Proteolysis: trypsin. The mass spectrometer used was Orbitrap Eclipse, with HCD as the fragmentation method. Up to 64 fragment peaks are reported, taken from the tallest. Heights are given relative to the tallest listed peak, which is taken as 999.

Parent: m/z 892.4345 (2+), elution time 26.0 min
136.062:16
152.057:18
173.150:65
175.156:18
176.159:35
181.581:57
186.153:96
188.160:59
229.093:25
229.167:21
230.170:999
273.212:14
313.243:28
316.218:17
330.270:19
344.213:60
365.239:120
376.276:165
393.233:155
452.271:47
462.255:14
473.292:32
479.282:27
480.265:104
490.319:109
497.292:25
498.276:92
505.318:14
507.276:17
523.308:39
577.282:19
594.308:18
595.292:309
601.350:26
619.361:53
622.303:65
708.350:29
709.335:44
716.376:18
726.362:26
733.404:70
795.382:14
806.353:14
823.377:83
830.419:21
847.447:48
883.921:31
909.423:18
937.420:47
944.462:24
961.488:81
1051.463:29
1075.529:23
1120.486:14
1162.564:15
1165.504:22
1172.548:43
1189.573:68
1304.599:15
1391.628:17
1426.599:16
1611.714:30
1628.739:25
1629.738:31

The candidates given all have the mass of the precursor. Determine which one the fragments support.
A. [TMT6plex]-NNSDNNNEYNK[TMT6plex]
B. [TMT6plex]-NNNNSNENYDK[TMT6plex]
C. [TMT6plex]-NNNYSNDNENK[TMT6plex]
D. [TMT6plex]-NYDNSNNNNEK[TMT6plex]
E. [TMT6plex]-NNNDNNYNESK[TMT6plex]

[TMT6plex]-NYDNSNNNNEK[TMT6plex], candidate D.

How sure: fairly high
Competing matches: [TMT6plex]-NYDSNNNNNEK[TMT6plex] (very low)
Annotation for the leading candidate: [(376.276, "y1"), (505.318, "y2"), (619.361, "y3"), (733.404, "y4"), (847.447, "y5"), (961.488, "y6"), (1162.564, "y8"), (344.213, "b1"), (507.276, "b2"), (622.303, "b3"), (823.377, "b5"), (937.420, "b6"), (1051.463, "b7"), (1165.504, "b8"), (601.350, "y3-18"), (716.376, "y4-17"), (830.419, "y5-17"), (944.462, "y6-17"), (806.353, "b5-17"), (316.218, "a1"), (479.282, "a2"), (594.308, "a3"), (795.382, "a5"), (909.423, "a6"), (883.921, "precursor-17(2+)"), (230.170, "whole tag")]